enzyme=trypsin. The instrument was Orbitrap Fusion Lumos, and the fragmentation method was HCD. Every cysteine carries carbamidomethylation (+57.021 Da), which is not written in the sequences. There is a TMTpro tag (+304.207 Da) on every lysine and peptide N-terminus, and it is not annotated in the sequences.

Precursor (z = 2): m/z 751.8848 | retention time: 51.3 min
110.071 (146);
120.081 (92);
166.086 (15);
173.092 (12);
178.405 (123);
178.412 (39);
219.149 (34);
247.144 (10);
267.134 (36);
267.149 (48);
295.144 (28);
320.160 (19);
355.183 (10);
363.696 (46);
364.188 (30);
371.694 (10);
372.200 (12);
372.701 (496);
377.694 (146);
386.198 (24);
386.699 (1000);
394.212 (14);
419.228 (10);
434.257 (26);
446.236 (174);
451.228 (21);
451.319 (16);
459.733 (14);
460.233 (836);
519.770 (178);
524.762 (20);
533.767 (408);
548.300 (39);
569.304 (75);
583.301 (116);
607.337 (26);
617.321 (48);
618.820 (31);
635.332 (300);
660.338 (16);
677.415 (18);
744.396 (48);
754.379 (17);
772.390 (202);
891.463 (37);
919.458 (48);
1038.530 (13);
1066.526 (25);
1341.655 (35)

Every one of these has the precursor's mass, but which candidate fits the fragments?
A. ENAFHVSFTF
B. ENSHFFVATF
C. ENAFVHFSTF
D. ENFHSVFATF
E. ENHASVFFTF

Option: B; peptide: ENSHFFVATF.

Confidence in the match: 0.99
Peak annotations: 110.071 is imm H, 120.081 is imm F, 166.086 is y1, 173.092 is internal AT, 219.149 is internal FV-CO, 247.144 is internal FV, 267.134 is y2, 267.149 is internal FF-CO, 295.144 is internal FF, 320.160 is y3-H2O, 394.212 is internal FFV, 419.228 is y4-H2O, 434.257 is b1, 451.228 is b5-H2O(2+), 460.233 is b5(2+), 524.762 is b6-H2O(2+), 533.767 is b6(2+), 548.300 is b2, 583.301 is b7(2+), 607.337 is a3, 617.321 is b3-H2O, 618.820 is b8(2+), 635.332 is b3, 660.338 is b9-H2O(2+), 744.396 is a4, 754.379 is b4-H2O, 772.390 is b4, 891.463 is a5, 919.458 is b5, 1038.530 is a6, 1066.526 is b6